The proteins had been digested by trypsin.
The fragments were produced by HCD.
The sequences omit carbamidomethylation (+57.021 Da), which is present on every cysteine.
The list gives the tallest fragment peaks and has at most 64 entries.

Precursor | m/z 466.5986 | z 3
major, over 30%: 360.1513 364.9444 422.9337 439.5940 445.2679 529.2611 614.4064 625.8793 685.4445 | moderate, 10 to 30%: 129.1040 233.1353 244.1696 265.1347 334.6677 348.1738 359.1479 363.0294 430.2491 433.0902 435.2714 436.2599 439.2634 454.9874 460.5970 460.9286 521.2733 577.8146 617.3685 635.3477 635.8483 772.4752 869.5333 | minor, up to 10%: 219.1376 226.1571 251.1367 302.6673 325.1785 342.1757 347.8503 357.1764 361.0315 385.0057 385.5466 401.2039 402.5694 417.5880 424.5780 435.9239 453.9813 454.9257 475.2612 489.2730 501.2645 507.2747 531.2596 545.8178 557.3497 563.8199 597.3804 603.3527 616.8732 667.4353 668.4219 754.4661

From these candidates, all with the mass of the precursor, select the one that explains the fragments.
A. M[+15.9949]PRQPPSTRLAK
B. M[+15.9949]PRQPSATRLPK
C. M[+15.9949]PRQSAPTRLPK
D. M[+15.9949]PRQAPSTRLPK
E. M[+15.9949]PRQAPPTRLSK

Candidate B: M[+15.9949]PRQPSATRLPK. Matched b and y ions stand at 8 for A, 13 for B, 10 for C, 10 for D and 6 for E.

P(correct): 0.99
Peak assignments: 129.1040 is y1-H2O; 226.1571 is y2-H2O; 244.1696 is y2; 265.1347 is b4^2; 348.1738 is b6-H2O^2; 357.1764 is b6^2; 401.2039 is b3; 417.5880 is y11^3; 435.2714 is y8^2; 445.2679 is precursor-CH4SO^3; 460.5970 is precursor-H2O^3; 460.9286 is precursor-NH3^3; 501.2645 is a4; 521.2733 is b9^2; 529.2611 is b4; 577.8146 is b10^2; 597.3804 is y5-NH3; 614.4064 is y5; 616.8732 is y11-H2O^2; 617.3685 is y11-NH3^2; 625.8793 is y11^2; 667.4353 is y6-H2O; 668.4219 is y6-NH3; 685.4445 is y6; 754.4661 is y7-H2O; 772.4752 is y7; 869.5333 is y8